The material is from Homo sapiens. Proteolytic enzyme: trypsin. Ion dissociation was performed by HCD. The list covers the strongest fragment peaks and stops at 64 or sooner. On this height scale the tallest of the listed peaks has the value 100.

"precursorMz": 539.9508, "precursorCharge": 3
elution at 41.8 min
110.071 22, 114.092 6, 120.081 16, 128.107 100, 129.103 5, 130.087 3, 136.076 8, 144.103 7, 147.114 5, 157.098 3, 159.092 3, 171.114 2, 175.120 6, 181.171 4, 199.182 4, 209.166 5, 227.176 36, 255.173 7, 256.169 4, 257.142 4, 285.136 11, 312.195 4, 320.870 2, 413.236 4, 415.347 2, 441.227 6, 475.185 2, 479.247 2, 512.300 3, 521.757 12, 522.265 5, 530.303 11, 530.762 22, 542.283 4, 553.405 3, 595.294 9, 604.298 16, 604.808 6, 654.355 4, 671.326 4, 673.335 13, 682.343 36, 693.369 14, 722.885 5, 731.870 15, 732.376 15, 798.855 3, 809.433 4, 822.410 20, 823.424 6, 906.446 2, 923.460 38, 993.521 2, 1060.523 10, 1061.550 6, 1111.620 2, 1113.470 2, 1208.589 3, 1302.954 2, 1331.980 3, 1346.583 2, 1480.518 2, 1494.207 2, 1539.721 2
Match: (ac)-LVGVFHTEYGALNR, probability 99%
Modifications: acetylation on the N-terminus | Molecular formula: C74H112N20O21 | Precursor mass error: -0.3 ppm | Share of listed intensity explained: 78% | Bond coverage: 10 of 13 | Protein's organism: Homo sapiens | Observed mass: 1616.831 Da | Order not fixed by the main ion series: G10-N13
Ions assigned:
| m/z | ion |
|---|---|
| 110.071 | H immonium |
| 120.081 | F immonium |
| 128.107 | a1 |
| 129.103 | VG-CO internal |
| 136.076 | Y immonium |
| 157.098 | VG internal |
| 175.120 | y1 |
| 227.176 | a2 |
| 255.173 | b2 |
| 257.142 | y5-NH3 2+ |
| 285.136 | FH internal |
| 312.195 | b3 |
| 441.227 | GVFH internal |
| 521.757 | y9-H2O 2+ |
| 530.303 | y5 |
| 530.762 | y9 2+ |
| 595.294 | y10-H2O 2+ |
| 604.298 | y10 2+ |
| 673.335 | y12-H2O 2+ |
| 682.343 | y12 2+ |
| 693.369 | y6 |
| 731.870 | y13 2+ |
| 732.376 | y13 2+ iso1 |
| 822.410 | y7 |
| 906.446 | y8-NH3 |
| 923.460 | y8 |
| 1060.523 | y9 |